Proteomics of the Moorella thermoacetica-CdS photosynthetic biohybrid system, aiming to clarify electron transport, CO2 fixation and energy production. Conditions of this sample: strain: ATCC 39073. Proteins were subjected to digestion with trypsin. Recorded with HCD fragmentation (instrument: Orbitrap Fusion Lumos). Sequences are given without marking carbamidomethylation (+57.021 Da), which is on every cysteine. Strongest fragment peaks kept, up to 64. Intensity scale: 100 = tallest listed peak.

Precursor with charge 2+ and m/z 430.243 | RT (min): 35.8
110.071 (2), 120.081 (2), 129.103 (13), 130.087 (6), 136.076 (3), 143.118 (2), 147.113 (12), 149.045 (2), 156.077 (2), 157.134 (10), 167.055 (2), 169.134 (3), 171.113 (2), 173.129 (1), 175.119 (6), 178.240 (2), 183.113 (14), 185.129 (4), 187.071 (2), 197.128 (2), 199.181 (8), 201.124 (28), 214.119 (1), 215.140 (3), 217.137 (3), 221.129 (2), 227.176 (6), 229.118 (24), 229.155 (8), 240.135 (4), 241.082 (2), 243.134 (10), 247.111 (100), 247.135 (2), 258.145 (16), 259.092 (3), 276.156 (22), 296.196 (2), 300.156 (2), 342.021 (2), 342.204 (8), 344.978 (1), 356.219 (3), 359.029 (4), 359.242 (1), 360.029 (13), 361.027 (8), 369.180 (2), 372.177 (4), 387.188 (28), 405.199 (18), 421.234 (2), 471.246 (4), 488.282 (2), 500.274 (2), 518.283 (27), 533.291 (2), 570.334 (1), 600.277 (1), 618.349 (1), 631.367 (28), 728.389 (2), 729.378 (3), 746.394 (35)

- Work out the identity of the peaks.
  y1 +K = 147.11; y2 +E = 276.16; y3 +E = 405.20; y4 +I = 518.28; y5 +I = 631.37; y6 +D = 746.39; b2 +LD = 229.12; b3 +I = 342.20; y1-18 = 129.10; y1-17 = 130.09; y2-18 = 258.15; y3-18 = 387.19; y4-18 = 500.27; y6-18 = 728.39; a2 = 201.12; precursor-18^2 = 421.23; internal II-28 = 199.18; internal IE-28 = 215.14; internal II = 227.18; internal EE-18 = 241.08; internal IE = 243.13; internal EE = 259.09; internal IIE = 356.22; internal IEE = 372.18; internal DIIE = 471.25

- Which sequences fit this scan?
    LDIIEEK, probability 0.99

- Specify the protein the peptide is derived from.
  Putative restriction endonuclease domain-containing protein (Moth_1166, Q2RJA9), residues 96 to 102 (other genes whose proteins hold it: 3).

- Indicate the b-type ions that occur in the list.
  b2 and b3.